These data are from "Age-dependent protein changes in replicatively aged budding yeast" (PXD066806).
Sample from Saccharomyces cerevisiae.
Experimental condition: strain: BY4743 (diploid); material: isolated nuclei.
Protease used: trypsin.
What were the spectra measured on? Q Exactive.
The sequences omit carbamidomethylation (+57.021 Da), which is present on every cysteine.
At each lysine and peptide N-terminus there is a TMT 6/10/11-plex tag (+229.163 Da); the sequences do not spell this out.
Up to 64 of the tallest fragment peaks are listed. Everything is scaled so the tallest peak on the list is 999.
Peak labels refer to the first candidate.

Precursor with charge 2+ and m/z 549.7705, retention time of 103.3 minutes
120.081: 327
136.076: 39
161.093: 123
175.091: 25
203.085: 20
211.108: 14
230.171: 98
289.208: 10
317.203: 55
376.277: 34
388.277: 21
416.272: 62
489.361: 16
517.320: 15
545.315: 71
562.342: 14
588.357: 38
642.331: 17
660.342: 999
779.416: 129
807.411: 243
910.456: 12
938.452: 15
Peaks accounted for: 161.093 (y(2) +AA), 317.203 (b(1) +S), 416.272 (b(2) +V), 545.315 (b(3) +E), 660.342 (b(4) +D), 807.411 (b(5) +F), 938.452 (b(6) +M), 642.331 (b(4)-H2O), 289.208 (a(1)), 388.277 (a(2)), 517.320 (a(3)), 779.416 (a(5)), 910.456 (a(6)), 175.091 (MA-CO internal), 203.085 (MA internal), 120.081 (immonium F), 230.171 (intact tag)
Interpretation: SVEDFMAA (confidence 0.99)
PTMs: only the fixed ones; Precursor mass error: -0.1 ppm; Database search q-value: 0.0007; Precursor neutral mass: 1097.526 Da